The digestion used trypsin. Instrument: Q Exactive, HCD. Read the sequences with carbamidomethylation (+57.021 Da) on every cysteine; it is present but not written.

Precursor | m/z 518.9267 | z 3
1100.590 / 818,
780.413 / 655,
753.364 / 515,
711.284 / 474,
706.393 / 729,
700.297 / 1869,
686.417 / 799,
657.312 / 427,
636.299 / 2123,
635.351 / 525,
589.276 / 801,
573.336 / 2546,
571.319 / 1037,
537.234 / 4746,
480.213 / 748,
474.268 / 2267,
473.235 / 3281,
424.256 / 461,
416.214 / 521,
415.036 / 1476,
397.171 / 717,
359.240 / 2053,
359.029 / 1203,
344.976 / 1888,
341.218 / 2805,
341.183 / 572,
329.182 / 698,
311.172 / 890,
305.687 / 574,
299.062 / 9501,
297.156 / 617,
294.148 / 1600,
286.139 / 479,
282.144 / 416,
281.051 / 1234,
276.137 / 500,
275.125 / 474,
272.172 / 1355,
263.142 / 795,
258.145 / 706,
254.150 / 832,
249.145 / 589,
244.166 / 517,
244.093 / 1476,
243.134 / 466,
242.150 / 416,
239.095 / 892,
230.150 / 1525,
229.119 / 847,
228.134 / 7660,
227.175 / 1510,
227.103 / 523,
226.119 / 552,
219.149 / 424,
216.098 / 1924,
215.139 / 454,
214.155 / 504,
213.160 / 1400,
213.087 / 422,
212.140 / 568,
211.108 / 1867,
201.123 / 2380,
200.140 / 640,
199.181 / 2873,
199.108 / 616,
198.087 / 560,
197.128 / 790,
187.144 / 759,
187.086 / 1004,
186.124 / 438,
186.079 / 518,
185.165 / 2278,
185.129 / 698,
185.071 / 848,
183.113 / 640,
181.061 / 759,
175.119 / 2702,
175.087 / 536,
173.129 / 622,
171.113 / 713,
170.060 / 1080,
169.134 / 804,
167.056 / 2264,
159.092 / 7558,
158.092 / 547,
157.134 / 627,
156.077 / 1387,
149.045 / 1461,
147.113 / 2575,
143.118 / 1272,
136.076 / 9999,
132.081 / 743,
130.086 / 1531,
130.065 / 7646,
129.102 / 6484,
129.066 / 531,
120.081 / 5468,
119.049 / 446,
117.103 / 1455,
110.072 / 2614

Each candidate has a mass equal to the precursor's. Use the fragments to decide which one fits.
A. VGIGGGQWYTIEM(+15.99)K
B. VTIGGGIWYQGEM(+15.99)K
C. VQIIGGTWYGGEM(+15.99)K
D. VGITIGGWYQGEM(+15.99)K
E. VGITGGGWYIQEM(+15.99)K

C - VQIIGGTWYGGEM(+15.99)K.

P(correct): 99%
Peak labels: 147.113 y1, 294.148 y2, 480.213 y4, 537.234 y5, 700.297 y6, 228.134 b2, 341.218 b3, 129.102 y1-H2O, 130.086 y1-NH3, 230.150 y2-CH4SO, 276.137 y2-H2O, 416.214 y4-CH4SO, 473.235 y5-CH4SO, 636.299 y6-CH4SO, 211.108 b2-NH3, 200.140 a2, 198.087 internal-GGT-H2O, 216.098 internal-GGT, 244.093 internal-GGE, 329.182 internal-IGGT, 136.076 imm. Y, 159.092 imm. W